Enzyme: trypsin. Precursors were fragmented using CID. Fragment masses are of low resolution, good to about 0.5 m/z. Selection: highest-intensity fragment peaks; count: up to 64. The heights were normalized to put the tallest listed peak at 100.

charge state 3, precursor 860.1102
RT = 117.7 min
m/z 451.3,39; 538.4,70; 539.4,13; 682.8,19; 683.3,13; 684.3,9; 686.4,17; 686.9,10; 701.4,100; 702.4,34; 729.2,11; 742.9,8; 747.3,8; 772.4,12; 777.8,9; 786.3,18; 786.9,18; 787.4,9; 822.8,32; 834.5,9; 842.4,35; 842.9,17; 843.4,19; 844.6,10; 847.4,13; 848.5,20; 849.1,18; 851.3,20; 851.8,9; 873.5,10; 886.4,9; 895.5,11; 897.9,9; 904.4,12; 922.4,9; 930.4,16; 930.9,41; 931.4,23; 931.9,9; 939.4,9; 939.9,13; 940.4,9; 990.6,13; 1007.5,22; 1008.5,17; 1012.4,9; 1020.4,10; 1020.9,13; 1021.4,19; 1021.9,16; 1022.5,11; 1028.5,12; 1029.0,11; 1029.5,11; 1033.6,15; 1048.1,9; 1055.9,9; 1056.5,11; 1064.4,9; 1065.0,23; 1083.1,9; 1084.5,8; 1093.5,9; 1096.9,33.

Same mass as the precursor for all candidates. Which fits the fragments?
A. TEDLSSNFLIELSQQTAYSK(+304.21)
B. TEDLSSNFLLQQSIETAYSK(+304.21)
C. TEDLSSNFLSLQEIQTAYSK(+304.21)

TEDLSSNFLSLQEIQTAYSK(+304.21), candidate C.

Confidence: 99%
Ion assignments:
y1+ 451.3
y2+ 538.4
y2+ iso1 539.4
y3+ 701.4
y3+ iso1 702.4
y10++ 742.9
b7+ 747.3
y4+ 772.4
y12++ 842.9
y5+ 873.5
b17++ 939.4
b9+ 1007.5
b9+ iso1 1008.5
b18++ 1020.9
b19++ 1064.4